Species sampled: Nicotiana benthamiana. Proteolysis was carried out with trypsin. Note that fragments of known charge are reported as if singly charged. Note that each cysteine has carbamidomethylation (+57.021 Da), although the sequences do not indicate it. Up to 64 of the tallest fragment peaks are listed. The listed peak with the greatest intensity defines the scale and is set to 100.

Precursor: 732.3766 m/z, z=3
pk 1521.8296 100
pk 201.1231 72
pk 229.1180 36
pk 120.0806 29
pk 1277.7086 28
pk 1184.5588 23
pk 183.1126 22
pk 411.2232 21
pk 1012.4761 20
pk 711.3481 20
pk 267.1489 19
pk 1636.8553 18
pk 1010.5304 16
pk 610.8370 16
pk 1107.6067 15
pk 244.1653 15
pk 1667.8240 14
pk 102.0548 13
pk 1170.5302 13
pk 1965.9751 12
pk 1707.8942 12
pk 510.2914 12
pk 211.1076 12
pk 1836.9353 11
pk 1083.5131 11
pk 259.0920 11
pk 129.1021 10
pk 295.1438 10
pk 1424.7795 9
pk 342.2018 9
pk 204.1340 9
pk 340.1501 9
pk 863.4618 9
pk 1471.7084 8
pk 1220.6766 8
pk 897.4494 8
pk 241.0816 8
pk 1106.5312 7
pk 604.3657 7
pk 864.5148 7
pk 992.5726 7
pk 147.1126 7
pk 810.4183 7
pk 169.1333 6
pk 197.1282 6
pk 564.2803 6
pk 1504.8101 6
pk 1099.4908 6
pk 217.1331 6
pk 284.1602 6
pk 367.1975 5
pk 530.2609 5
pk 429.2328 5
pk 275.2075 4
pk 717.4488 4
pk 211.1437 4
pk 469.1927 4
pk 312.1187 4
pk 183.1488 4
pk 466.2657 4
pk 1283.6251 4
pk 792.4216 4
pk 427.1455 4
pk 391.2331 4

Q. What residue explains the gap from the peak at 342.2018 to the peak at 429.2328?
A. Peak-to-peak difference 87.0310; matches serine (S), residue mass 87.0320.

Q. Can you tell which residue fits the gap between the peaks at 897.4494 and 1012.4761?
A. Subtraction gives 115.0267, which matches the residue mass of aspartate (D) (115.0269).

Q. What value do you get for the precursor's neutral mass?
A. Take the m/z, subtract 1.00728, multiply what remains by 3, and you get 2194.108 Da.

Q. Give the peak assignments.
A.
- y1, 147.1126
- y2, 204.1340
- y5, 564.2803
- y6, 711.3481
- y7, 810.4183
- y8, 897.4494
- y9, 1012.4761
- y10, 1083.5131
- y11, 1184.5588
- y12, 1283.6251
- y14, 1471.7084
- y16, 1667.8240
- b2, 229.1180
- b3, 342.2018
- b4, 429.2328
- y1-H2O, 129.1021
- b2-H2O, 211.1076
- b4-H2O, 411.2232
- b5-H2O, 510.2914
- a2, 201.1231
- int VP-CO, 169.1333
- int VP, 197.1282
- int SVP, 284.1602
- immonium F, 120.0806

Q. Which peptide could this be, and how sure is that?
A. DILSVPVSTVTADSVFCTVGK
P(correct): 0.99
Other possibilities: nothing close

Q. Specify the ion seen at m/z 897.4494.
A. mz=897.4494; ion=y8; description=the last 8 residues (SVFCTVGK), charge 1+